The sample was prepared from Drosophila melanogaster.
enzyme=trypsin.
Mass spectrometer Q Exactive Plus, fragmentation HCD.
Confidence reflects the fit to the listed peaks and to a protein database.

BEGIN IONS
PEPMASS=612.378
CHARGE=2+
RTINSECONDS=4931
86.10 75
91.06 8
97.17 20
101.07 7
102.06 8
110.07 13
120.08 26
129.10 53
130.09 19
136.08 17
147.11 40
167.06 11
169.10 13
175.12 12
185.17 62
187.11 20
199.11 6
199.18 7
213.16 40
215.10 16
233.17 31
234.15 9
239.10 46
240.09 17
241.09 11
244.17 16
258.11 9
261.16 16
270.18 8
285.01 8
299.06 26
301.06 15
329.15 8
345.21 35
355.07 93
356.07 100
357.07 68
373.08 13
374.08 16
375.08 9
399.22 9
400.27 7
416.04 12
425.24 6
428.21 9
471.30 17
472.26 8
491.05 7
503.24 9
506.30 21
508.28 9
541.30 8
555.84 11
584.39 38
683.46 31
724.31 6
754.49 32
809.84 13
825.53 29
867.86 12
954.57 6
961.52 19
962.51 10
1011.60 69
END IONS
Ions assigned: 147.11 y1 | 244.17 y2 | 400.27 y3 | 471.30 y4 | 584.39 y5 | 683.46 y6 | 754.49 y7 | 825.53 y8 | 954.57 y9 | 1011.60 y10 | 506.30 y10^2+ | 555.84 y11^2+ | 213.16 b2 | 270.18 b3 | 399.22 b4 | 541.30 b6 | 129.10 y1-H2O | 130.09 y1-NH3 | 185.17 a2 | 258.11 int. GEA | 329.15 int. GEAA | 86.10 immonium L/I | 102.06 immonium E
Rank 1: LVGEAAVIARPK
Reliability: 99%
Modifications: none | Bond coverage: 11 of 11 | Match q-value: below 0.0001 | Observed mass: 1222.741 Da | Stretches of unproven order: none